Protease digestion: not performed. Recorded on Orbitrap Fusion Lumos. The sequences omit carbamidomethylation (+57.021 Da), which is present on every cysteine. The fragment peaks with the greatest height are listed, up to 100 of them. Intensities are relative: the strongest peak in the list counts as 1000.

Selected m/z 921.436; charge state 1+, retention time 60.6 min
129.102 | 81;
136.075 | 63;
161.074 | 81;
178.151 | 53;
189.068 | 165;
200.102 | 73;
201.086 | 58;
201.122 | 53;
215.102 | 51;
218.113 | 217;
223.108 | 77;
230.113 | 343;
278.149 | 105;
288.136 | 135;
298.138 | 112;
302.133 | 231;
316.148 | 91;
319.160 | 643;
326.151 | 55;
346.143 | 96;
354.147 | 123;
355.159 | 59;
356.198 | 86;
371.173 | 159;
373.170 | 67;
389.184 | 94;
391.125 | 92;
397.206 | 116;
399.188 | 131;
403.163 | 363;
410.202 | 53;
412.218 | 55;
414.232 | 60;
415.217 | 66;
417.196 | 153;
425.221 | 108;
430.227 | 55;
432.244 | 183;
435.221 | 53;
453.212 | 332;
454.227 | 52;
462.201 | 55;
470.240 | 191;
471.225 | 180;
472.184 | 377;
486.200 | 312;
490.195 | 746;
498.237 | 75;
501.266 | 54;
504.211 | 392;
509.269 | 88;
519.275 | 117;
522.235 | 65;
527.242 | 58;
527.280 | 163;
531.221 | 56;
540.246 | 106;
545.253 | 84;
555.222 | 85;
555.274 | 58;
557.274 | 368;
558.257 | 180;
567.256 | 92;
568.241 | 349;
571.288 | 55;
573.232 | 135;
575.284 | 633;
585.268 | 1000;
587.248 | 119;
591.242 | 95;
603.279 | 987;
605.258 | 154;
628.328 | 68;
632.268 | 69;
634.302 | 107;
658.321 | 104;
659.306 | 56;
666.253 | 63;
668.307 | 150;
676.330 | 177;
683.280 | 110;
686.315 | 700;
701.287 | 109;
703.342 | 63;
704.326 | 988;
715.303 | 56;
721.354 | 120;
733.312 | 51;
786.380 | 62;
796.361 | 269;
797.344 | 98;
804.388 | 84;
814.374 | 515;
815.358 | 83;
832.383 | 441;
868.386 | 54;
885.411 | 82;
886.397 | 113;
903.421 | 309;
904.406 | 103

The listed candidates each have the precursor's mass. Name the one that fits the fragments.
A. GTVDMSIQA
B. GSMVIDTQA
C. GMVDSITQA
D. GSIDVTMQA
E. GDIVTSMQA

Option C, GMVDSITQA. Count the b and y ions that match: 6 for A, 5 for B, 12 for C, 4 for D and 3 for E.

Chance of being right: 99%
Marked peaks: 585.268 -> b6-H2O | 704.326 -> b7 | 603.279 -> b6 | 490.195 -> b5 | 686.315 -> b7-H2O | 319.160 -> y3 | 575.284 -> a6 | 814.374 -> b8-H2O | 832.383 -> b8 | 472.184 -> b5-H2O | 403.163 -> b4 | 230.113 -> internal-TQ | 903.421 -> parent-H2O | 302.133 -> internal-VDS | 218.113 -> y2 | 432.244 -> y4 | 676.330 -> a7 | 189.068 -> b2 | 417.196 -> internal-DSIT | 288.136 -> b3 | 519.275 -> y5 | 298.138 -> internal-DSI-H2O | 634.302 -> y6 | 904.406 -> parent-NH3 | 346.143 -> internal-MVD | 316.148 -> internal-DSI | 804.388 -> a8 | 815.358 -> b8-NH3 | 161.074 -> a2 | 200.102 -> y2-H2O | 415.217 -> y4-NH3 | 414.232 -> y4-H2O | 462.201 -> a5 | 430.227 -> internal-SITQ | 501.266 -> y5-H2O | 201.122 -> internal-SI | 215.102 -> internal-VD